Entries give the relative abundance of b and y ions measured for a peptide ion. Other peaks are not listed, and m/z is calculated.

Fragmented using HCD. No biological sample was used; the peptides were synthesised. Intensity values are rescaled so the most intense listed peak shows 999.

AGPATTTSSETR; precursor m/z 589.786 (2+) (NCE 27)
129.066 20 b2
175.119 20 y1
226.119 210 b3
276.167 40 y2
297.156 140 b4
398.203 90 b5
405.209 20 y3
492.241 70 y4
499.251 30 b6
525.757 999 y10^2
554.267 160 y11^2
579.273 180 y5
600.299 20 b7
680.321 310 y6
781.369 559 y7
882.416 599 y8
953.453 160 y9
1050.506 30 y10

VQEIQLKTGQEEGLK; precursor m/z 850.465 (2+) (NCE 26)
147.113 340 y1
228.134 599 b2
260.197 90 y2
317.218 390 y3
357.177 959 b3
446.261 180 y4
470.261 190 b4
598.320 210 b5
672.380 569 y12^2
711.404 400 b6
736.901 569 y13^2
760.384 420 y7
800.931 370 y14^2
861.431 999 y8
940.546 280 b8
989.526 839 y9
1102.610 539 y10
1230.669 569 y11
1472.796 190 y13

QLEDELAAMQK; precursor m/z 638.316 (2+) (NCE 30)
147.113 330 y1
242.150 360 b2
275.171 360 y2
371.193 100 b3
406.212 549 y3
477.249 749 y4
486.219 30 b4
548.286 999 y5
615.262 30 b5
661.370 729 y6
790.413 420 y7
870.420 40 b8
905.440 709 y8
1034.482 919 y9
1147.566 150 y10

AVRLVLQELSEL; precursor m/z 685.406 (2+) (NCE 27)
132.102 140 y1
171.113 30 b2
261.145 220 y2
327.214 100 b3
348.177 440 y3
390.758 110 b7^2
440.298 30 b4
455.279 569 b8^2
461.261 110 y4
511.821 210 b9^2
539.366 460 b5
555.338 250 b10^2
590.303 90 y5
652.450 400 b6
718.362 60 y6
780.509 539 b7
831.446 80 y7
909.552 939 b8
1022.636 999 b9
1109.668 669 b10
1238.710 220 b11

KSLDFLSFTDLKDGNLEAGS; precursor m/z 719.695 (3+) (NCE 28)
106.050 410 y1
163.071 599 y2
216.134 40 b2
234.108 300 y3
329.218 50 b3
363.151 70 y4
396.219 60 b7^2
444.245 170 b4
476.235 30 y5
502.256 30 y10^2
520.277 100 b9^2
577.790 70 b10^2
591.314 170 b5
634.332 60 b11^2
704.398 430 b6
755.893 70 b13^2
784.404 70 b14^2
791.430 310 b7
841.425 999 b15^2
890.421 110 y9
897.967 629 b16^2
938.498 260 b8
962.489 779 b17^2
998.007 340 b18^2
1003.505 40 y10
1026.518 80 b19^2
1039.546 140 b9
1118.532 30 y11
1154.573 160 b10
1267.657 150 b11

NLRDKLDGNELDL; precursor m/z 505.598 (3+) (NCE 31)
132.102 669 y1
247.129 450 y2
384.235 40 b3
428.238 50 b7^2
456.749 40 b8^2
499.262 70 b4
513.770 130 b9^2
578.291 619 b10^2
627.357 70 b5
634.833 230 b11^2
692.347 999 b12^2
740.441 120 b6
855.468 110 b7
912.490 30 b8
1026.533 20 b9
1155.575 20 b10

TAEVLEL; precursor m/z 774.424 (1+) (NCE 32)
132.102 40 y1
173.092 340 b2
261.145 50 y2
302.135 999 b3
374.229 50 y3
401.203 450 b4
514.287 140 b5
643.330 60 b6

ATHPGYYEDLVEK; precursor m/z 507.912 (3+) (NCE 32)
147.113 250 y1
173.092 20 b2
244.658 30 y4^2
276.155 509 y2
310.151 470 b3
314.148 20 b6^2
375.224 490 y3
395.680 40 b7^2
407.204 10 b4
448.224 40 y7^2
460.201 20 b8^2
464.225 280 b5
488.308 360 y4
517.714 20 b9^2
603.335 829 y5
606.793 50 y10^2
627.289 999 b6
732.377 739 y6
790.352 330 b7
895.441 140 y7
919.394 50 b8
1034.421 140 b9
1058.504 10 y8
1115.526 10 y9
1147.505 30 b10
1212.578 40 y10

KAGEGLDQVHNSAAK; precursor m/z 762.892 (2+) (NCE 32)
147.113 143 y1
200.139 143 b2
218.150 285 y2
289.187 214 y3
376.219 428 y4
386.203 214 b4
490.262 500 y5
518.265 143 b10^2
556.309 214 b6
575.286 357 b11^2
618.802 428 b12^2
627.321 571 y6
654.321 714 b13^2
663.326 642 y13^2
671.336 428 b7
689.839 999 b14^2
698.844 785 y14^2
726.389 214 y7
799.394 143 b8
854.448 428 y8
898.463 357 b9
969.475 428 y9
1035.522 357 b10
1082.559 143 y10
1139.580 500 y11
1149.565 143 b11
1236.597 143 b12
1268.623 71 y12
1307.634 143 b13
1325.644 285 y13
1378.671 143 b14
1396.682 285 y14

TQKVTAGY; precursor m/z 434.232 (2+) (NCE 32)
182.081 999 y1
230.114 280 b2
239.103 619 y2
310.140 50 y3
358.208 50 b3
411.187 60 y4
457.277 170 b4
558.325 40 b5
629.362 30 b6
638.351 210 y6
686.383 40 b7
766.409 20 y7

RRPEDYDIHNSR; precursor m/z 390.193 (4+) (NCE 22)
257.130 180 y4^2
262.151 20 y2
313.672 569 y5^2
327.670 60 b5^2
376.194 190 y3
394.860 50 b9^3
409.201 10 b6^2
432.874 20 b10^3
452.717 20 y7^2
466.715 999 b7^2
513.253 50 y4
523.257 120 b8^2

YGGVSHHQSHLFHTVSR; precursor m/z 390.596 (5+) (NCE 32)
175.119 519 y1
221.092 80 b2
231.637 20 y4^2
262.151 629 y2
278.114 40 b3
300.167 300 y5^2
332.851 20 y8^3
361.219 579 y3
373.701 130 y6^2
430.243 120 y7^2
462.267 999 y4
464.214 180 b5
495.920 90 y12^3
498.772 140 y8^2
524.931 150 y13^3
542.288 140 y9^2
545.744 20 b10^2
557.954 20 y14^3
599.326 749 y5
602.286 20 b11^2
606.318 100 y10^2
674.847 340 y11^2
746.394 609 y6
859.478 240 y7
996.537 60 y8
1083.569 140 y9
1211.628 30 y10